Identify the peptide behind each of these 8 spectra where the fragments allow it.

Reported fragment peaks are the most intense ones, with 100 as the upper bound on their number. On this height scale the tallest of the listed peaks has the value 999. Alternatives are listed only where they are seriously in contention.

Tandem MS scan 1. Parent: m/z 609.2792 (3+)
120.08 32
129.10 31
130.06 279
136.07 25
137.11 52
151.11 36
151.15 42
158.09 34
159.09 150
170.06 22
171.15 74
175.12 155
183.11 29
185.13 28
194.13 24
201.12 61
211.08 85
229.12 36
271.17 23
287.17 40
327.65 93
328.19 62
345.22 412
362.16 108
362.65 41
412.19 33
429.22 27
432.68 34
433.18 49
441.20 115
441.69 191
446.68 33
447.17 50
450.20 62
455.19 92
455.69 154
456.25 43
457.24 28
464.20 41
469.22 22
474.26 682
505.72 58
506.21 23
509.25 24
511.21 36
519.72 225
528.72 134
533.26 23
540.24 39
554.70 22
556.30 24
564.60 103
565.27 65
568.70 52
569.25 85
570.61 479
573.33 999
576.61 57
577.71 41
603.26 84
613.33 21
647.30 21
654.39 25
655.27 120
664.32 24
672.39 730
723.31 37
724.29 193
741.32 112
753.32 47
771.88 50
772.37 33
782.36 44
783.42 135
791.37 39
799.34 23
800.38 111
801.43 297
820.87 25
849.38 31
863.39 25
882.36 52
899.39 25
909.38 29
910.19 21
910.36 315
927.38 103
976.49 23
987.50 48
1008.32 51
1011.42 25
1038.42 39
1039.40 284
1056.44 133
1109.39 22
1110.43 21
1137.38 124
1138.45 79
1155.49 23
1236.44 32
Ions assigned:
y1+ 175.12
y3+ 345.22
y4+ 474.26
y5+ 573.33
y5++ 287.17
y6+ 672.39
y7+ 801.43
y8+ 987.50
y13++ 820.87
y14++ 849.38
b4+ 429.22
b9++ 577.71
y2-NH3+ 271.17
y3-NH3+ 328.19
y4-H2O+ 456.25
y4-NH3+ 457.24
y4-NH3++ 229.12
y5-NH3+ 556.30
y6-H2O+ 654.39
y7-H2O+ 783.42
y9-NH3++ 569.25
y13-H3PO4++ 771.88
y14-H3PO4++ 800.38
b4-NH3+ 412.19
b5-NH3+ 540.24
b6-NH3+ 655.27
b6-H2O++ 327.65
b8-H3PO4+ 927.38
b8-NH3+ 1008.32
b8-H3PO4++ 464.20
b9-H3PO4+ 1056.44
b9-NH3+ 1137.38
b9-H3PO4++ 528.72
b9-H2O++ 568.70
b10-H3PO4+ 1155.49
b10-NH3+ 1236.44
a2+ 158.09
prec-H3PO4+++ 576.61
prec-H2O+++ 603.26
immonium W 159.09
y13-H3PO4++ isotope 772.37
Top hit: QGSRQDS[+79.9663]WEVVEGLR - 0.98
Theoretical neutral mass: 1824.8156 Da
Measured neutral mass: 1824.816 Da

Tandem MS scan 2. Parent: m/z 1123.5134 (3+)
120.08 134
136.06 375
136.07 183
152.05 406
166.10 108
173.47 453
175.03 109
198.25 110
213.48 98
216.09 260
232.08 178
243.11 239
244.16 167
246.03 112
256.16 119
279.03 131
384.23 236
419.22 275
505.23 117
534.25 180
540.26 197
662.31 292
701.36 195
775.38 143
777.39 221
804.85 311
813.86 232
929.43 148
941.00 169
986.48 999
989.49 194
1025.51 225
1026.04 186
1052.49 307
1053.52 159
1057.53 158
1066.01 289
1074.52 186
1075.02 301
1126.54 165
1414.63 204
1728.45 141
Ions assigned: no assignments
Top hit: none found
Measured neutral mass: 3367.518 Da

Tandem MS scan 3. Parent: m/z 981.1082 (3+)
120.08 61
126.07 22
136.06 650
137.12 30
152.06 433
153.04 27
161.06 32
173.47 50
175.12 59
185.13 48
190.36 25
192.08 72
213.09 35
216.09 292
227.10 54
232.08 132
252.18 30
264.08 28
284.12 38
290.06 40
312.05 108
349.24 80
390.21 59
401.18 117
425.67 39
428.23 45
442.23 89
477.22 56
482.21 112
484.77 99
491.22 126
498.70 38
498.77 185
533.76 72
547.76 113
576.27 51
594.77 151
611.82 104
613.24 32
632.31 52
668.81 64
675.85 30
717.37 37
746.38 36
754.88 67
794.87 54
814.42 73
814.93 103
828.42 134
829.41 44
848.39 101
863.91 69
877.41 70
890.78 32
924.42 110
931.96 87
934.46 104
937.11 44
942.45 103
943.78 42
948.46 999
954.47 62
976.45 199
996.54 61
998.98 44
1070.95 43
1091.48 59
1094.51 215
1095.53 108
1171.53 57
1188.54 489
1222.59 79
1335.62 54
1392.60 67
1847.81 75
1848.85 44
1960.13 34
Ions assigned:
y1+ 175.12
y3+ 390.21
y5+ 576.27
y8+ 848.39
y9+ 976.45
y10+ 1091.48
y11+ 1188.54
y11++ 594.77
y12+ 1335.62
y13+ 1392.60
y18+ 1847.81
y18++ 924.42
b3+ 401.18
b8++ 491.22
b9+ 1094.51
b9++ 547.76
b16++ 877.41
y11-NH3+ 1171.53
b7-H2O++ 425.67
b8-H3PO4++ 442.23
b8-H2O++ 482.21
b9-H3PO4+ 996.54
b9-H3PO4++ 498.77
b11-H3PO4++ 611.82
b13-H3PO4++ 675.85
b15-H3PO4++ 754.88
b15-H2O++ 794.87
b16-H3PO4++ 828.42
b18-H3PO4++ 934.46
prec-H3PO4+++ 948.46
internal-PD 213.09
internal-PE 227.10
internal-PEG 284.12
immonium F 120.08
b9+ isotope 1095.53
Top hit: REDS[+79.9663]RGSLIPEGATGFPDQGNTGENTR - 0.50; or REDSRGS[+79.9663]LIPEGATGFPDQGNTGENTR - 0.45
Measured neutral mass: 2940.303 Da

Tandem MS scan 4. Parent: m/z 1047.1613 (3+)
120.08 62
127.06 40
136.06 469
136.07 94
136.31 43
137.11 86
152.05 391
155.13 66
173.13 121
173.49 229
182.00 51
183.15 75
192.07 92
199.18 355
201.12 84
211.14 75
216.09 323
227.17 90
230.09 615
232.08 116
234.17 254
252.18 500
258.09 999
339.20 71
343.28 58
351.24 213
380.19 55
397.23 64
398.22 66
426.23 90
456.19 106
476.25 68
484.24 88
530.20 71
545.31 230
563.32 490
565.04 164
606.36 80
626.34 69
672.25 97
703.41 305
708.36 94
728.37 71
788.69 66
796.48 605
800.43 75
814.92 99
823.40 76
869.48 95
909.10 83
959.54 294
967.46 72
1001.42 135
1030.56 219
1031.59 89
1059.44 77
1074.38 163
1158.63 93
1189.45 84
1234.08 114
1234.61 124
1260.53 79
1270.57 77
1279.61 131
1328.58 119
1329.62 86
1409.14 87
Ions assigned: no assignments
Top hit: not identified
Measured neutral mass: 3138.462 Da

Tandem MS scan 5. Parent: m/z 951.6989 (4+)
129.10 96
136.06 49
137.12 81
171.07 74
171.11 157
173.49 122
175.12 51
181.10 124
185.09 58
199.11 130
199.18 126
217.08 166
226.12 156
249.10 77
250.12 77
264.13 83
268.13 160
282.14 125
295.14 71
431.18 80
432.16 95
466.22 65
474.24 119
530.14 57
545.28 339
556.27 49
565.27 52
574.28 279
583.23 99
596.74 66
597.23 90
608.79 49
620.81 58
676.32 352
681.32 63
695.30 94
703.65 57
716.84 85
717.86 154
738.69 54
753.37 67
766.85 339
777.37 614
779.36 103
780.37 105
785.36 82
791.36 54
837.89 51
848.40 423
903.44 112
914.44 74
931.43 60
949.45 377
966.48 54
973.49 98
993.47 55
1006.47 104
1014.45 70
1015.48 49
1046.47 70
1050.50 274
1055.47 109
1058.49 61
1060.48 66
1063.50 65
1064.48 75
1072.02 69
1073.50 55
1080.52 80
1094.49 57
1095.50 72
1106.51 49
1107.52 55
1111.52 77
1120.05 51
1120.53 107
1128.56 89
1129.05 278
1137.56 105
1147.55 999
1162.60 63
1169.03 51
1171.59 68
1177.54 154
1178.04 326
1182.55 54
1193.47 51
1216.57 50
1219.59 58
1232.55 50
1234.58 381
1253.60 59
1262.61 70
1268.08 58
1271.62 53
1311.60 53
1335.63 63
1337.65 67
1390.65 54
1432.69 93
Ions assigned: no assignments
Top hit: none found
Measured neutral mass: 3802.766 Da

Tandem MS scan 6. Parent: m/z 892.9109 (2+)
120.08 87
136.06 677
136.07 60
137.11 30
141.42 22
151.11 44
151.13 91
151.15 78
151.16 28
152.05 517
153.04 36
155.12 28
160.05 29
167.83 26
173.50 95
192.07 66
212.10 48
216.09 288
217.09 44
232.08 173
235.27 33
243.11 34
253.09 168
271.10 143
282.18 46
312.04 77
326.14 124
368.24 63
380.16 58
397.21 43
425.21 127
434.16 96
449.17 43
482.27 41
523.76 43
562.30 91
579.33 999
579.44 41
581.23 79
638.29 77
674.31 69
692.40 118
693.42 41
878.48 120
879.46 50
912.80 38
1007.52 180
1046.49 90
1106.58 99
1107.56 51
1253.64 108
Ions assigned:
y1+ 155.12
y3+ 368.24
y4+ 482.27
y5+ 579.33
y6+ 692.40
y7+ 878.48
y8+ 1007.52
y9+ 1106.58
y10+ 1253.64
y1-H2O+ 137.11
y5-NH3+ 562.30
b3-H3PO4+ 271.10
b4-H3PO4+ 434.16
b5-H3PO4+ 581.23
internal-PNN 326.14
internal-WIP 397.21
internal-PNNV 425.21
immonium F 120.08
immonium Y 136.07
Top hit: NS[+79.9663]SYFVEWIPNNVK[+8.0142] - 0.55; or NSS[+79.9663]YFVEWIPNNVK[+8.0142] - 0.45
Measured neutral mass: 1783.807 Da

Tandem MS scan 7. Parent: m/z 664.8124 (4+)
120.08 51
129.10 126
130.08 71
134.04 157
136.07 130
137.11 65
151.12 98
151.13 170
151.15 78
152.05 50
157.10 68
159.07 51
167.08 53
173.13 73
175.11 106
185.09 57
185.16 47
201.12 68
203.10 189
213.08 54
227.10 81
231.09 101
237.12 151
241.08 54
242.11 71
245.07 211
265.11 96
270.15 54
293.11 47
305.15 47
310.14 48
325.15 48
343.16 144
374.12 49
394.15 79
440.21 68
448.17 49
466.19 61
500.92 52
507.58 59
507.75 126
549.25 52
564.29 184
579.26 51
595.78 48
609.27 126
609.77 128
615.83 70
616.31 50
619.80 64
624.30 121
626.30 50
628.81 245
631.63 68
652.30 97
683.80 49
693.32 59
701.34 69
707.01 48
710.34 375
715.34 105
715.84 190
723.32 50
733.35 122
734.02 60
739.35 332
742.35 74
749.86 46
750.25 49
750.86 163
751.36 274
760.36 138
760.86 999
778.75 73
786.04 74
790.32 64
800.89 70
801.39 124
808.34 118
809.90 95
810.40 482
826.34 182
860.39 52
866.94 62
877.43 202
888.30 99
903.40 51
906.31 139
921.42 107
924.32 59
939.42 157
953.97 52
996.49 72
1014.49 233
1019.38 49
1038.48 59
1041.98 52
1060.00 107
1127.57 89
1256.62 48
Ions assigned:
y2+ 270.15
y5+ 624.30
y7+ 877.43
y8+ 1014.49
y8++ 507.75
y9+ 1127.57
y9++ 564.29
y10+ 1256.62
y10++ 628.81
y11++ 710.34
y12++ 760.86
y12+++ 507.58
y13++ 810.40
y14++ 866.94
y16++ 953.97
y18++ 1060.00
y18+++ 707.01
y19+++ 739.35
b2+ 203.10
b7+ 750.25
b9+ 924.32
y1-H2O+ 137.11
y8-H2O+ 996.49
y10-H2O++ 619.80
y11-H2O++ 701.34
y13-H2O++ 801.39
b2-H2O+ 185.09
b3-H2O+ 242.11
b4-H3PO4+ 343.16
b5-H3PO4+ 440.21
b9-H3PO4+ 826.34
b9-H2O+ 906.31
b10-H3PO4+ 939.42
b10-H2O+ 1019.38
b11-H3PO4+ 1038.48
a2+ 175.11
internal-TG 159.07
internal-SL-CO 173.13
internal-SL 201.12
internal-PD 213.08
internal-PE 227.10
internal-TY-CO 237.12
internal-TY 265.11
internal-YE 293.11
internal-PPD 310.14
internal-TYE 394.15
immonium Y 136.07
Top hit: TTGT[+79.9663]PPDSSLVTYELHSR[+10.0083]PEQDK[+8.0142] - 0.85; or T[+79.9663]TGTPPDSSLVTYELHSR[+10.0083]PEQDK[+8.0142] - 0.05; or TT[+79.9663]GTPPDSSLVTYELHSR[+10.0083]PEQDK[+8.0142] - 0.05
Theoretical neutral mass: 2655.2184 Da
Measured neutral mass: 2655.220 Da

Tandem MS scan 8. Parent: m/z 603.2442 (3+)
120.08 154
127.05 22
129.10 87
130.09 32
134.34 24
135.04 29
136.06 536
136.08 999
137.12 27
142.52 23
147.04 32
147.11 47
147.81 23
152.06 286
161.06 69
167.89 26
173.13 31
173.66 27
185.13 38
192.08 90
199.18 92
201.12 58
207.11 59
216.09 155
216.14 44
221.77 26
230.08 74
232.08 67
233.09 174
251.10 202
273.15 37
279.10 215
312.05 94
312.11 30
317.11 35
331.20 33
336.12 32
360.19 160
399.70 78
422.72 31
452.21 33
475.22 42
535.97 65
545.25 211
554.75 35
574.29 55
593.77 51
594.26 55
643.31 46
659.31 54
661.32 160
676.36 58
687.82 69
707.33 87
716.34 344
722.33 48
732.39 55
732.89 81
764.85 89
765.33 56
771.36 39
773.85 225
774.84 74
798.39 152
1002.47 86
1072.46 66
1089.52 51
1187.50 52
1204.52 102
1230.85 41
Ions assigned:
y1+ 147.11
y11+ 1187.50
y11++ 594.26
b2+ 279.10
b3+ 336.12
b8+ 765.33
y1-H2O+ 129.10
y1-NH3+ 130.09
y2-H3PO4+ 216.14
y3-H3PO4+ 273.15
y4-H3PO4+ 360.19
y5-H3PO4+ 475.22
y6-H3PO4+ 574.29
y7-H3PO4+ 661.32
y8-H3PO4+ 798.39
y8-H3PO4++ 399.70
y10-H3PO4+ 1002.47
y11-H3PO4+ 1089.52
y11-H3PO4++ 545.25
y12-H3PO4+ 1204.52
y13-H3PO4++ 659.31
y14-H3PO4++ 687.82
y15-H3PO4++ 716.34
y16-H3PO4++ 773.85
a2+ 251.10
internal-DGG 230.08
immonium F 120.08
immonium Y 136.08
Top hit: YDGGLDSGFHSVDSGS[+79.9663]K - 0.65; or YDGGLDSGFHSVDS[+79.9663]GSK - 0.35
Measured neutral mass: 1806.711 Da

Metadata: The sample was sourced from Homo sapiens. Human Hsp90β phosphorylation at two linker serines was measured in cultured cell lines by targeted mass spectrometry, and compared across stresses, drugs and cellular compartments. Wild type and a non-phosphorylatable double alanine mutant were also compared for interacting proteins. Instrument for these spectra: Orbitrap Fusion.